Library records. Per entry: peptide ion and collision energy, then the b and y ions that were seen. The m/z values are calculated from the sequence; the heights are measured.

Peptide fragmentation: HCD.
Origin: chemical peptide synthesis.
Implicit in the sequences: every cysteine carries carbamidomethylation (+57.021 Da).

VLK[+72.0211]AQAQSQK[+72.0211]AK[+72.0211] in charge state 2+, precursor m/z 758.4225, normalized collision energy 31
213.160	33	b2
219.134	999	y1
290.171	748	y2
342.208	40	b6 2+
413.276	375	b3
484.313	59	b4
490.287	282	y3
612.372	142	b5
618.346	30	y4
649.359	4	b11 2+
683.409	75	b6
705.378	47	y5
811.467	120	b7
898.499	29	b8
904.473	37	y7
1026.558	84	b9
1032.532	4	y8
1103.569	17	y9
1226.674	47	b10

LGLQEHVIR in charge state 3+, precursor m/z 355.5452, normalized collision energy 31
171.113	387	b2
175.119	999	y1
194.139	20	y3 2+
262.669	115	y4 2+
288.203	155	y2
327.190	43	y5 2+
387.271	290	y3
389.216	74	b7 2+
391.219	263	y6 2+
447.761	175	y7 2+
476.272	866	y8 2+
524.330	297	y4
653.373	405	y5
777.425	8	b7
781.432	331	y6

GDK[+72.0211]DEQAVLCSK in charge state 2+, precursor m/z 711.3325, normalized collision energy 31
147.113	596	y1
173.056	261	b2
234.145	769	y2
373.172	999	b3
394.175	92	y3
403.215	23	y7 2+
467.737	116	y8 2+
488.199	237	b4
507.260	28	y4
594.764	64	b10 2+
617.241	230	b5
625.308	8	y10 2+
638.280	12	b11 2+
682.822	58	y11 2+
745.300	110	b6
805.424	13	y7
816.337	148	b7
934.466	15	y8
1364.636	32	y11

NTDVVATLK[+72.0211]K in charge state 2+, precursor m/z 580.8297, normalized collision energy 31
147.113	268	y1
216.098	999	b2
331.125	465	b3
347.229	379	y2
430.193	221	b4
460.313	123	y3
561.361	352	y4
600.299	8	b6
632.398	735	y5
731.466	805	y6
830.535	198	y7
945.562	327	y8
1014.547	4	b9